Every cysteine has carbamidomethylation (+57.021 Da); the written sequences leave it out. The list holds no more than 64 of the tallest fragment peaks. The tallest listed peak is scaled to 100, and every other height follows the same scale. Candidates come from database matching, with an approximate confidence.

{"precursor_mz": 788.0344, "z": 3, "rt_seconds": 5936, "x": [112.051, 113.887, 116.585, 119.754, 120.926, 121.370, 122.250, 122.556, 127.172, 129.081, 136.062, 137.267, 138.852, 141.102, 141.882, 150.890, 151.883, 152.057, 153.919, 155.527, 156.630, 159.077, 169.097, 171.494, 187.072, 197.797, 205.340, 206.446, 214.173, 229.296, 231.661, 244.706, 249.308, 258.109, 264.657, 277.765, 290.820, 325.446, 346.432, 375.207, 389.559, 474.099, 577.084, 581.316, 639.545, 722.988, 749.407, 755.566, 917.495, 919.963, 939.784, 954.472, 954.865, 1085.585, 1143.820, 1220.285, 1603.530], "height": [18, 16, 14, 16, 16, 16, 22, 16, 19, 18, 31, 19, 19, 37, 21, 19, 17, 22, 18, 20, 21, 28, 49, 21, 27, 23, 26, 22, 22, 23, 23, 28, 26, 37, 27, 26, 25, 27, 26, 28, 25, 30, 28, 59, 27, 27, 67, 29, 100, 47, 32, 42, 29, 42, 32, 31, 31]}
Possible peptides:
- DAAVS[Phospho]PDLGAGGDAPAPAPAPAHTR (90%)
Modified residues: phosphorylation on S5
Formula: C97H153N30O37P
Mass error: +2.7 ppm
Explained intensity: 30%
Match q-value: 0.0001
Protein: Diacylglycerol O-acyltransferase 1 (Dgat1, Q9Z2A7)
Protein positions: 36-60
Residues the ladder does not order: D1-A2, V4-S5, P6-A14, P15-A16, P17-A18, P19-A20, P21-R25
Peak identities: a2 (159.077), b2 (187.072), b3 (258.109), y7++ (375.207), y5 (581.316), y7 (749.407), y9 (917.495), y20++ (919.963), y21-H3PO4++ (954.472), y11 (1085.585)

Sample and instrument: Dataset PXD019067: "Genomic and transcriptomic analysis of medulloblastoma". The sample was prepared from Mus musculus. The sample: material: cerebellar neural progenitor cells (primary culture); extract: phosphopeptides. Enzyme: trypsin. Recorded on LTQ Orbitrap Elite.